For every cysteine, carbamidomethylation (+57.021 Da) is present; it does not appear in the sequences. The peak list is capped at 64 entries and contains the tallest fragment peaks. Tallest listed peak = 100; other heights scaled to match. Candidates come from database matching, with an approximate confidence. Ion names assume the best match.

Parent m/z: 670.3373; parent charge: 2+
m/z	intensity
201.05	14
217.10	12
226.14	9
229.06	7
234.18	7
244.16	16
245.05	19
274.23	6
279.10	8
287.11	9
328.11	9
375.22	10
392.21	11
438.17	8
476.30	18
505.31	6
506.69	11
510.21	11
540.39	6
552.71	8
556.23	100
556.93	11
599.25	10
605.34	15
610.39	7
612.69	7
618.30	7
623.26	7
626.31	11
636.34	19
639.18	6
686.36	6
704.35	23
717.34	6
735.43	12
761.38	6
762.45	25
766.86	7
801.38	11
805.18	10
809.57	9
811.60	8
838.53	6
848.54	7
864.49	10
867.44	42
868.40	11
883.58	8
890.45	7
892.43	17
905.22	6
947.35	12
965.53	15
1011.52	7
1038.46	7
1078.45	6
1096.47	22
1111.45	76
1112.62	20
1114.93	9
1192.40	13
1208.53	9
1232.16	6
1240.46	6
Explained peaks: y2 (244.16), y3 (375.22), y4 (476.30), y5 (605.34), y6 (704.35), y7 (867.44), y9 (1111.45), y9^2 (556.23), b2 (229.06), b5 (636.34), b6 (735.43), b7 (864.49), b8 (965.53), b9 (1096.47), y2-H2O (226.14), y6-H2O (686.36), b5-H2O (618.30), b6-H2O (717.34), b9-H2O (1078.45), a2 (201.05), y7 13C (868.40), y9 13C (1112.62)
Putative peptide: DIPFYVETMPK (prob. 99%)
Mods: none; Molecular formula: C63H94N12O18S; Calculated monoisotopic mass: 1338.6530 Da; Precursor error: +5.3 ppm; Matched intensity: 55%; Bond coverage: 7 of 10; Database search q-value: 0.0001

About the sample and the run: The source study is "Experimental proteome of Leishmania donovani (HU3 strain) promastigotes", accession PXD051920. The sample originates from Leishmania donovani. The sample: strain: HU3; material: promastigote cells; time: mid-logarithmic growth phase; medium: RPMI with 10% fetal bovine serum and hemin. The digestion used trypsin. MS instrument: LTQ Orbitrap Velos. Fragment m/z values are accurate only to about 0.5.